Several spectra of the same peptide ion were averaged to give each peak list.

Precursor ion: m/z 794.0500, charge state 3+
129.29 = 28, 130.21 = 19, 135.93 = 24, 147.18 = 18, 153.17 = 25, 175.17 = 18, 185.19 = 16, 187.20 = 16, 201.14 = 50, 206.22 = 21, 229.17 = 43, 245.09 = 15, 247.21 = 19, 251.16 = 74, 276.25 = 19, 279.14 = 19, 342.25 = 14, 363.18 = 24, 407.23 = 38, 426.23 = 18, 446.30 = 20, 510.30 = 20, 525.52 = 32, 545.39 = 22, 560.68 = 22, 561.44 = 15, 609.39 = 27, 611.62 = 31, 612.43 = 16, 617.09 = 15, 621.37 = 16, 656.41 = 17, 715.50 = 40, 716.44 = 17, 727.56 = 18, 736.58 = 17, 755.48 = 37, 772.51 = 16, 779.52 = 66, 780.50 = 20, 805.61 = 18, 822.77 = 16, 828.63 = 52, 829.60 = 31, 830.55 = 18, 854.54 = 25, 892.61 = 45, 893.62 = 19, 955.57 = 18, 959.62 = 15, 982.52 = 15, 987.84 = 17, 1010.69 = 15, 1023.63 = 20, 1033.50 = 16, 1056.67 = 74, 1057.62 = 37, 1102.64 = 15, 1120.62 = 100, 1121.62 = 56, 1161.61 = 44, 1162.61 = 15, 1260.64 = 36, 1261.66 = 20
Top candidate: MFQVMVHC(+57.02)QVPMIGLVM(+15.99)SEK
ID confidence: 0.99
Mods: carbamidomethylation on C8 and oxidation on M17
Formula: C103H170N26O28S5
Monoisotopic mass: 2379.1281 Da
Cleavages seen: 13 of 19
Order taken from the database: M1-F2, V4-C8, G14-L15
Fragment matches: 147.18 = y1, 251.16 = a2, 276.25 = y2, 279.14 = b2, 363.18 = y3, 407.23 = b3, 510.30 = y4, 609.39 = y5, 779.52 = y7, 780.50 = y7 13C, 892.61 = y8, 893.62 = y8 13C, 987.84 = y17++, 1023.63 = y9, 1033.50 = b8, 1102.64 = y10-H2O, 1120.62 = y10, 1121.62 = y10 13C, 1161.61 = b9, 1162.61 = b9 13C, 1260.64 = b10, 1261.66 = b10 13C

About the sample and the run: Biological source: Zea mays. The fragments were produced by HCD. MS2 resolution: low (0.5 m/z tolerance).